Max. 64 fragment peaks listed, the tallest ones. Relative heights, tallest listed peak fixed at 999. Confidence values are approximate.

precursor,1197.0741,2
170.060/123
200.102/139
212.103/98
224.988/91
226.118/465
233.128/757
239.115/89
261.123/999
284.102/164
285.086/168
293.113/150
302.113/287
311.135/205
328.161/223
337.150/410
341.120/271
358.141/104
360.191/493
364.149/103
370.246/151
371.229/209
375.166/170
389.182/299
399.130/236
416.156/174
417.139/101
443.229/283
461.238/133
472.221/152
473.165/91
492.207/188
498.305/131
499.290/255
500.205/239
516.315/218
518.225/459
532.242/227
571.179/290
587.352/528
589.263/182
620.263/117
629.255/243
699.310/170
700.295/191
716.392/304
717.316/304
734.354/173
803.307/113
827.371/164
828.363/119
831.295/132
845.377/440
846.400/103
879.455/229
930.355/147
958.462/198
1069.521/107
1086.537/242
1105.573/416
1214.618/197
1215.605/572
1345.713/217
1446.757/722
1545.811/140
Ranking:
#1 GDWDNPYVTLQPQYEAQQIK (prob. 90%)
Modifications: none; Error: +0.0 ppm; Explained intensity: 48%; Bond coverage: 7 of 19; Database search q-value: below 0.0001
Interpreted peaks: 1446.757 is y12 | 1215.605 is y10-NH3 | 587.352 is y5 | 360.191 is internal PYV | 518.225 is internal PQYE | 716.392 is y6 | 717.316 is internal PQYEAQ | 389.182 is internal PQY | 571.179 is b5-NH3 | 341.120 is b3-H2O | 499.290 is y4-NH3 | 879.455 is y7 | 328.161 is internal AQQ | 516.315 is y4 | 1345.713 is y11 | 371.229 is y3-NH3 | 1214.618 is y10-H2O | 492.207 is internal QYEA | 589.263 is internal PQYEA | 416.156 is internal WDN | 375.166 is internal NPY | 370.246 is y3-H2O | 930.355 is b8-NH3 | 1545.811 is y13 | 461.238 is internal PYVT | 831.295 is b7-NH3 | 498.305 is y4-H2O | 364.149 is internal YEA | 417.139 is internal DWD

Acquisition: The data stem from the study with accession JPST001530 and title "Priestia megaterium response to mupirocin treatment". The sample was taken from Priestia megaterium NBRC 15308 = ATCC 14581. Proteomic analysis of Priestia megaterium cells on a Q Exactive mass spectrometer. Proteins were digested with trypsin. The spectra were recorded on Q Exactive.